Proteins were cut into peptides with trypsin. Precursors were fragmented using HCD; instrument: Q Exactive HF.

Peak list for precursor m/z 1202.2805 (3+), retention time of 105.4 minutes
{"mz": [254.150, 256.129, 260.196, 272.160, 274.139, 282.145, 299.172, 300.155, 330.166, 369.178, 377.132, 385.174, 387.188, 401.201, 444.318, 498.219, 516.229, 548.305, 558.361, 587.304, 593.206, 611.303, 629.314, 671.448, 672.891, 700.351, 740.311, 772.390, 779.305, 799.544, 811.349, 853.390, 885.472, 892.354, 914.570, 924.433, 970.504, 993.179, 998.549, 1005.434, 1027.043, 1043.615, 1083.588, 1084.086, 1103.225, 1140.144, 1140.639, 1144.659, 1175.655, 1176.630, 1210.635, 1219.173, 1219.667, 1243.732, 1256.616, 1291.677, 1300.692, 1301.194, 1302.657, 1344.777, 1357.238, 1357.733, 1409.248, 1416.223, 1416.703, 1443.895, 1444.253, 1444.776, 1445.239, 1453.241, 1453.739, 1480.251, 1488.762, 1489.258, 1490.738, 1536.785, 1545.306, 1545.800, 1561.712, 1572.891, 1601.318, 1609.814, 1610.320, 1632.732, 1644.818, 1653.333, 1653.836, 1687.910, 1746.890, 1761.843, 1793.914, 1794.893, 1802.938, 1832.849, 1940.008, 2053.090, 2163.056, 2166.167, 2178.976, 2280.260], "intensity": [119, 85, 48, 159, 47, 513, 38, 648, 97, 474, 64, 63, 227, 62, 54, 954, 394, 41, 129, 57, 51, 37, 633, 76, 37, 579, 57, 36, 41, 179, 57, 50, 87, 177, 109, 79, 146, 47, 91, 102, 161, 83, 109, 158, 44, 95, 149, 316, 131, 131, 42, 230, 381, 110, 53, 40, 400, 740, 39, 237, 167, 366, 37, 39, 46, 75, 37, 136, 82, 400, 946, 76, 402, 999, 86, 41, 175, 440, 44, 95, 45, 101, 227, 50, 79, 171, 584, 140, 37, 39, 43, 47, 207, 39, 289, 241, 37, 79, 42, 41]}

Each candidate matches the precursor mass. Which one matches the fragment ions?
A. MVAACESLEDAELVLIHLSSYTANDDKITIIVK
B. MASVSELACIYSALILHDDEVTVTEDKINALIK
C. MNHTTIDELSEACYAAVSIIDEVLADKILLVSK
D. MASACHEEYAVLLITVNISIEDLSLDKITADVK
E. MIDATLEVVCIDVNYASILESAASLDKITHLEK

Answer: B
Series b and y, matched ions: 0 for A, 26 for B, 0 for C, 3 for D and 1 for E.

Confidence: 90%
Matched peaks:
| m/z | ion |
|---|---|
| 260.196 | y2 |
| 444.318 | y4 |
| 558.361 | y5 |
| 671.448 | y6 |
| 799.544 | y7 |
| 914.570 | y8 |
| 1043.615 | y9 |
| 1144.659 | y10 |
| 1243.732 | y11 |
| 1344.777 | y12 |
| 672.891 | y12(2+) |
| 1572.891 | y14 |
| 1687.910 | y15 |
| 1940.008 | y17 |
| 970.504 | y17(2+) |
| 2053.090 | y18 |
| 1027.043 | y18(2+) |
| 2166.167 | y19 |
| 1083.588 | y19(2+) |
| 1140.144 | y20(2+) |
| 1175.655 | y21(2+) |
| 1219.173 | y22(2+) |
| 1300.692 | y23(2+) |
| 1357.238 | y24(2+) |
| 1444.253 | y26(2+) |
| 1802.938 | b17 |
| 1210.635 | y22-NH3(2+) |
| 1291.677 | y23-H2O(2+) |
| 254.150 | int(SAL-H2O) |
| 256.129 | int(SVS-H2O) |
| 272.160 | int(SAL) |
| 274.139 | int(SVS) |
| 299.172 | int(INA) |
| 330.166 | int(SEL) |
| 401.201 | int(SELA) |
| 1084.086 | y19(2+)+i |
| 1140.639 | y20(2+)+i |
| 1219.667 | y22(2+)+i |
| 1301.194 | y23(2+)+i |
| 1357.733 | y24(2+)+i |